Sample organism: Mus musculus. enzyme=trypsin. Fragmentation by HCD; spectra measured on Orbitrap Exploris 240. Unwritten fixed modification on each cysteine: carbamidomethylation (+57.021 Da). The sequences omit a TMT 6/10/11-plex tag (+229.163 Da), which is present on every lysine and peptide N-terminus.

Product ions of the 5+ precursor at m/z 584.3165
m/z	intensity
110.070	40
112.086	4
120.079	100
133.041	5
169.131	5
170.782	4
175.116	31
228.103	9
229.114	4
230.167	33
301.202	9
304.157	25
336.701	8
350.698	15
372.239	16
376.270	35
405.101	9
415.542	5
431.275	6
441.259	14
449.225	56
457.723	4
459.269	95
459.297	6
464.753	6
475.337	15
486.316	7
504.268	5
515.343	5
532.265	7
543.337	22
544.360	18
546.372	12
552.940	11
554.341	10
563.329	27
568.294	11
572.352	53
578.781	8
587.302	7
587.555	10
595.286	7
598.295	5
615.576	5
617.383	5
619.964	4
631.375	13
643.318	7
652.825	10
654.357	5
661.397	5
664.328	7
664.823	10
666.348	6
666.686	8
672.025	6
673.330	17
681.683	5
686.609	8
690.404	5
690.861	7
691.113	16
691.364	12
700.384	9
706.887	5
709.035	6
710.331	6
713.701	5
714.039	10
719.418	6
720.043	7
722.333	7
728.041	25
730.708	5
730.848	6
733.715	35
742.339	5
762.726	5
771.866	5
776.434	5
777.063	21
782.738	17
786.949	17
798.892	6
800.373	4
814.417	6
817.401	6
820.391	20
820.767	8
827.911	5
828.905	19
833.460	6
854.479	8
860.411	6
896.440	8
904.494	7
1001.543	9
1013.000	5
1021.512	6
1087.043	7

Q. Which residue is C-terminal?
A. Residue: arginine (R).

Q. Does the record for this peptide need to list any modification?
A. Nope.

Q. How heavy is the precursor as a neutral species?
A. It is 2916.546 Da, since (m/z − 1.00728) × 5 gives that value.

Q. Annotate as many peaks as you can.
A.
imm(R-NH3) 112.086
imm(F) 120.079
y1 175.116
int(EV) 229.114
whole tag 230.167
b1 301.202
y2 304.157
b2 372.239
y10 3+ 415.542
a3 431.275
b3-H2O 441.259
y11 3+ 449.225
b3 459.269
int(GAK) 486.316
y4 532.265
int(GGAK) 543.337
a4 544.360
y14 3+ 552.940
b4-H2O 554.341
b4 572.352
y9-NH3 2+ 578.781
b9 2+ 631.375
y11-H2O 2+ 664.328
y11-NH3 2+ 664.823
y15 3+ 672.025
y11 2+ 673.330
b5 719.418
y12-NH3 2+ 722.333
y12 2+ 730.848
y18 3+ 733.715
y13-NH3 2+ 771.866
b6 776.434
y19 3+ 782.738
b12 2+ 786.949
y6-NH3 800.373
y6 817.401
y14-NH3 2+ 820.391
y14 2+ 828.905
b7 833.460
b8 904.494

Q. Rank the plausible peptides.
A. {"AASIFGGAKPVDTAAREREVEER": "very strong, 99%"}

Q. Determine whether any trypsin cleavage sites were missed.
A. Yes, 2; the enzyme did not cut after R16 and R18.

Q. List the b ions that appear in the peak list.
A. b1, b2, b3, b4, b5, b6, b7, b8, b9 and b12.

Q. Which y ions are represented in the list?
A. y1, y2, y4, y6, y10, y11, y12, y14, y15, y18 and y19.